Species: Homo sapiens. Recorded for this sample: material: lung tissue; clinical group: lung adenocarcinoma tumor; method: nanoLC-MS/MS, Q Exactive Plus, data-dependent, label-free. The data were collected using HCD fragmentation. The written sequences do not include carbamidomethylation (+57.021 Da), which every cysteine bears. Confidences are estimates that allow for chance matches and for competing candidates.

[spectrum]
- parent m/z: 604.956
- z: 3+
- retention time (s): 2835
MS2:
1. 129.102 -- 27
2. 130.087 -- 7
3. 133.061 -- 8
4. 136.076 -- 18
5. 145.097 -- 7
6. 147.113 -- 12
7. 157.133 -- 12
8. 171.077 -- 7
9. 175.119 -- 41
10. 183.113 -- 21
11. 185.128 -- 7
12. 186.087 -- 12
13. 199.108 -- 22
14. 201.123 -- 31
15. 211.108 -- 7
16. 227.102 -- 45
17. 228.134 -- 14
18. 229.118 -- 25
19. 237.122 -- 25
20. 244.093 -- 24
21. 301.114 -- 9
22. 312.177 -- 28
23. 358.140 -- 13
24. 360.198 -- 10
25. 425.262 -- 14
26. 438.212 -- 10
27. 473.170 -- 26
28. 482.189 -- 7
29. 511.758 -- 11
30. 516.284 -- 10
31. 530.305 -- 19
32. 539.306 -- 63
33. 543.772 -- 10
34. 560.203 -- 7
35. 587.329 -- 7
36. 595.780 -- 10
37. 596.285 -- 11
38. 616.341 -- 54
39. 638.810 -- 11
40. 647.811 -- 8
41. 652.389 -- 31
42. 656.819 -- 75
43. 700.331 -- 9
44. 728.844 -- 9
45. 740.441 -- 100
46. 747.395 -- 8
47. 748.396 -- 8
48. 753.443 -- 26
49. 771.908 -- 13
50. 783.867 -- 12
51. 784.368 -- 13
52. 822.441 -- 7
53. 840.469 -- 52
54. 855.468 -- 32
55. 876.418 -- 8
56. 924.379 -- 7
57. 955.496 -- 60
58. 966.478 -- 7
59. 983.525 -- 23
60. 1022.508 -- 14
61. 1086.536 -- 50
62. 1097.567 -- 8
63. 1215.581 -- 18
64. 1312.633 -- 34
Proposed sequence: LDQGSPEMN[+0.9840]STINIHR (firm, 99%)
PTMs: deamidation on N9; Elemental formula: C74H121N23O28S; Theoretical neutral mass: 1811.8472 Da; Explained intensity: 58%; Bonds covered: 14 of 15; Protein: Collagen triple helix repeat-containing protein 1 (CTHRC1, Q96CG8); Measured neutral mass: 1811.846 Da
Labelled peaks:
175.119,y1
186.087,QG internal
199.108,PE-CO internal
201.123,a2
211.108,b2-H2O
227.102,PE internal
228.134,IN internal
229.118,b2
244.093,DQ internal
301.114,DQG internal
312.177,y2
425.262,y3
473.170,PEMN[+0.9840] internal
539.306,y4
543.772,y9^2+
560.203,PEMN[+0.9840]S internal
647.811,y11-H2O^2+
652.389,y5
656.819,y11^2+
700.331,y12^2+
728.844,y13^2+
753.443,y6
783.867,y14-H2O^2+
784.368,y14-NH3^2+
840.469,y7
955.496,y8
1086.536,y9
1215.581,y10
1312.633,y11